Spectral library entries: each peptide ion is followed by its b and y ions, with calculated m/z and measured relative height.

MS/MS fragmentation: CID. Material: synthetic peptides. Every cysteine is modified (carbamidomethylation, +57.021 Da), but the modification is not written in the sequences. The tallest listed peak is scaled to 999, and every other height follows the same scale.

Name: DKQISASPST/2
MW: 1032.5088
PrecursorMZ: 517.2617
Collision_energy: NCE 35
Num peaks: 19
207.098 17 y(2)
244.129 20 b(2)
304.150 517 y(3)
322.174 1 b(6)(2+)
365.690 7 b(7)(2+)
372.188 43 b(3)
391.182 973 y(4)
457.733 61 b(9)(2+)
462.219 99 y(5)
485.272 654 b(4)
549.251 547 y(6)
572.304 143 b(5)
643.341 999 b(6)
662.336 72 y(7)
730.373 534 b(7)
790.394 54 y(8)
827.426 12 b(8)
914.458 66 b(9)
918.489 1 y(9)

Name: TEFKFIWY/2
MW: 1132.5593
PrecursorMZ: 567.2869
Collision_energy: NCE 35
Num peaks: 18
182.081 271 y(1)
231.098 430 b(2)
253.634 1 b(4)(2+)
368.160 482 y(2)
378.166 69 b(3)
383.710 4 b(6)(2+)
452.242 16 y(6)(2+)
476.750 404 b(7)(2+)
481.245 35 y(3)
506.261 32 b(4)
516.763 24 y(7)(2+)
628.313 43 y(4)
653.329 29 b(5)
756.408 133 y(5)
766.413 719 b(6)
903.476 999 y(6)
952.493 880 b(7)
1032.519 5 y(7)

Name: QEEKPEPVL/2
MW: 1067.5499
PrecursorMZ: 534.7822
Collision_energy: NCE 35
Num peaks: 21
231.170 41 y(2)
258.108 100 b(2)
258.127 100 b(4)(2+)
328.223 463 y(3)
341.710 5 y(6)(2+)
371.174 9 b(6)(2+)
387.151 35 b(3)
406.232 12 y(7)(2+)
419.701 37 b(7)(2+)
457.266 16 y(4)
469.235 999 b(8)(2+)
470.753 12 y(8)(2+)
515.246 17 b(4)
554.318 340 y(5)
612.299 2 b(5)
682.413 176 y(6)
741.341 103 b(6)
811.456 218 y(7)
838.394 9 b(7)
937.463 47 b(8)
940.499 20 y(8)

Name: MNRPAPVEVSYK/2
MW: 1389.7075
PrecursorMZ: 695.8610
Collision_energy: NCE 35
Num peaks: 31
246.091 20 b(2)
310.176 220 y(2)
334.171 10 b(6)(2+)
383.705 21 b(7)(2+)
397.208 377 y(3)
402.192 288 b(3)
411.224 15 y(7)(2+)
446.742 5 y(8)(2+)
448.226 110 b(8)(2+)
495.269 35 y(9)(2+)
496.277 489 y(4)
497.761 146 b(9)(2+)
499.245 24 b(4)
541.277 99 b(10)(2+)
570.282 207 b(5)
573.319 119 y(10)(2+)
622.808 62 b(11)(2+)
625.319 148 y(5)
630.341 96 y(11)(2+)
667.334 51 b(6)
724.388 12 y(6)
766.403 260 b(7)
821.440 210 y(7)
892.477 35 y(8)
895.445 999 b(8)
989.530 578 y(9)
994.514 596 b(9)
1081.546 530 b(10)
1145.631 19 y(10)
1244.609 502 b(11)
1259.674 4 y(11)

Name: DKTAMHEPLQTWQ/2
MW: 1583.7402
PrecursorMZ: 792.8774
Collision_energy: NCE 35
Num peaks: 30
244.129 27 b(2)
333.156 112 y(2)
342.660 6 b(6)(2+)
345.177 16 b(3)
407.182 3 b(7)(2+)
416.214 31 b(4)
434.203 59 y(3)
512.250 23 b(9)(2+)
519.754 13 y(8)(2+)
547.254 63 b(5)
562.262 72 y(4)
576.279 65 b(10)(2+)
626.803 164 b(11)(2+)
671.316 24 y(11)(2+)
675.346 58 y(5)
684.313 261 b(6)
719.843 999 b(12)(2+)
735.364 304 y(12)(2+)
772.399 489 y(6)
813.356 509 b(7)
901.441 113 y(7)
910.409 14 b(8)
1023.493 221 b(9)
1038.500 160 y(8)
1151.551 482 b(10)
1169.541 71 y(9)
1240.578 31 y(10)
1252.599 264 b(11)
1341.626 64 y(11)
1438.678 148 b(12)